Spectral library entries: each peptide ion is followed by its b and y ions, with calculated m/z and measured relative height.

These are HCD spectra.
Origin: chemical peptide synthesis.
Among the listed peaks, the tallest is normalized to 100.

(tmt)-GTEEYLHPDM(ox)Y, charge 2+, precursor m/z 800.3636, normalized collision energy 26
- [329.117,8] <y2>
- [444.144,4] <y3>
- [517.282,3] <b3>
- [530.269,15] <b7++>
- [541.196,81] <y4>
- [578.795,2] <b8++>
- [636.309,37] <b9++>
- [646.325,9] <b4>
- [678.255,8] <y5>
- [709.827,23] <b10++>
- [809.388,24] <b5>
- [922.472,66] <b6>
- [954.403,2] <y7>
- [1059.531,100] <b7>

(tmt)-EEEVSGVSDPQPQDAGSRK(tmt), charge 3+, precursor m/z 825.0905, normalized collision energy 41
- [359.213,31] <b1>
- [374.237,88] <y5++>
- [376.276,31] <y1>
- [488.255,43] <b2>
- [495.780,5] <y7++>
- [544.307,75] <y8++>
- [617.298,100] <b3>
- [656.862,98] <y10++>
- [716.366,53] <b4>
- [747.467,45] <y5>
- [803.398,25] <b5>
- [860.420,63] <b6>
- [862.494,13] <y6>
- [959.488,23] <b7>
- [990.553,7] <y7>
- [1046.520,9] <b8>
- [1087.606,64] <y8>
- [1161.547,50] <b9>
- [1312.717,18] <y10>

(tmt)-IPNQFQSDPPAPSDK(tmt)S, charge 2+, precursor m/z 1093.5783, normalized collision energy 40
- [343.254,100] <b1>
- [440.307,3] <b2>
- [463.308,82] <y2>
- [514.285,7] <y8++>
- [554.350,10] <b3>
- [578.335,9] <y3>
- [665.367,5] <y4>
- [682.409,12] <b4>
- [762.419,76] <y5>
- [829.477,6] <b5>
- [833.457,16] <y6>
- [930.509,25] <y7>
- [957.536,3] <b6>
- [1027.562,68] <y8>
- [1044.568,2] <b7>
- [1159.594,12] <b8>

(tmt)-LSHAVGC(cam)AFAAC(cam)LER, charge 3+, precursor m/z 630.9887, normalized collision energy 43
- [175.119,21] <y1>
- [284.176,100] <b3++>
- [304.162,3] <y2>
- [319.695,42] <b4++>
- [343.254,14] <b1>
- [369.229,9] <b5++>
- [397.740,10] <b6++>
- [417.246,4] <y3>
- [430.286,48] <b2>
- [477.755,3] <b7++>
- [513.274,2] <b8++>
- [567.345,33] <b3>
- [577.276,5] <y4>
- [638.382,16] <b4>
- [648.313,12] <y5>
- [719.350,16] <y6>
- [737.451,3] <b5>
- [794.472,3] <b6>
- [866.419,11] <y7>
- [937.456,7] <y8>
- [1097.487,2] <y9>
- [1154.508,10] <y10>
- [1253.577,2] <y11>

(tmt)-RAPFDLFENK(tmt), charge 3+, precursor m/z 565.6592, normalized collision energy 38
- [193.639,3] <b1++>
- [229.158,1] <b2++>
- [351.218,2] <b4++>
- [376.276,12] <y1>
- [386.271,3] <b1>
- [408.732,100] <b5++>
- [457.308,1] <b2>
- [465.274,10] <b6++>
- [490.319,23] <y2>
- [538.808,8] <b7++>
- [603.329,8] <b8++>
- [619.361,22] <y3>
- [660.351,3] <b9++>
- [701.430,1] <b4>
- [766.430,10] <y4>
- [816.457,10] <b5>
- [879.514,11] <y5>
- [929.541,3] <b6>

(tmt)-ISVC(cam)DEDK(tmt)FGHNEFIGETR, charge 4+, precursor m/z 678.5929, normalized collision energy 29
- [175.119,10] <y1>
- [276.167,63] <y2>
- [343.254,10] <b1>
- [405.209,3] <y3>
- [430.286,11] <b2>
- [462.231,53] <y4>
- [529.355,20] <b3>
- [551.767,14] <y9++>
- [555.297,11] <y12+++>
- [575.315,49] <y5>
- [580.278,4] <y10++>
- [582.968,37] <b11+++>
- [593.639,4] <y13+++>
- [620.982,59] <b12+++>
- [636.653,10] <y14+++>
- [653.812,2] <y11++>
- [663.996,87] <b13+++>
- [689.385,11] <b4>
- [703.374,42] <b8++>
- [713.019,39] <b14+++>
- [722.383,65] <y6>
- [728.339,2] <y16+++>
- [750.714,10] <b15+++>
- [761.362,1] <y17+++>
- [769.721,7] <b16+++>
- [776.908,29] <b9++>
- [790.372,7] <y18+++>
- [804.412,31] <b5>
- [805.418,100] <b10++>
- [812.735,16] <b17+++>
- [832.441,5] <y12++>
- [846.418,7] <b18+++>
- [851.426,42] <y7>
- [873.948,18] <b11++>
- [889.955,5] <y13++>
- [930.969,3] <b12++>
- [933.455,6] <b6>
- [954.476,4] <y14++>
- [965.469,59] <y8>
- [995.491,3] <b13++>
- [1011.990,4] <y15++>
- [1048.482,23] <b7>
- [1069.025,1] <b14++>
- [1092.005,3] <y16++>
- [1102.528,6] <y9>
- [1141.539,1] <y17++>
- [1159.549,7] <y10>
- [1185.055,2] <y18++>
- [1306.617,2] <y11>

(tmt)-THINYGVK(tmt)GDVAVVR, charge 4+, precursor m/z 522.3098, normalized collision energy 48
- [175.119,39] <y1>
- [234.642,14] <b2++>
- [274.187,6] <y2>
- [291.184,4] <b3++>
- [331.218,62] <b1>
- [348.206,16] <b4++>
- [373.256,4] <y3>
- [429.737,1] <b5++>
- [444.293,11] <y4>
- [458.248,3] <b6++>
- [468.277,100] <b2>
- [536.837,6] <y8++>
- [543.361,32] <y5>
- [581.361,6] <b3>
- [586.372,2] <y9++>
- [614.882,7] <y10++>
- [658.388,2] <y6>
- [686.411,8] <b8++>
- [695.404,4] <b4>
- [696.414,5] <y11++>
- [715.410,6] <y7>
- [753.435,2] <y12++>

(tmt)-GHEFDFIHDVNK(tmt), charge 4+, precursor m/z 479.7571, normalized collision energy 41
- [212.629,21] <b2++>
- [277.150,25] <b3++>
- [287.192,29] <b1>
- [350.684,8] <b4++>
- [376.276,27] <y1>
- [404.871,3] <b8+++>
- [408.198,100] <b5++>
- [421.240,14] <y5++>
- [424.251,70] <b2>
- [443.214,5] <b9+++>
- [481.732,15] <b6++>
- [490.319,54] <y2>
- [538.274,3] <b7++>
- [553.293,21] <b3>
- [589.387,26] <y3>
- [700.362,3] <b4>
- [704.414,29] <y4>
- [815.389,29] <b5>
- [841.473,9] <y5>
- [954.557,2] <y6>
- [962.457,11] <b6>

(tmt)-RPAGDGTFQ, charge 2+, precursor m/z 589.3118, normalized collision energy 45
- [147.076,89] <y1>
- [294.145,21] <y2>
- [306.195,4] <b4++>
- [363.708,100] <b5++>
- [386.271,35] <b1>
- [392.219,19] <b6++>
- [442.743,19] <b7++>
- [516.277,7] <b8++>
- [611.383,4] <b4>
- [726.410,38] <b5>
- [783.431,12] <b6>
- [792.352,4] <y8>
- [884.479,10] <b7>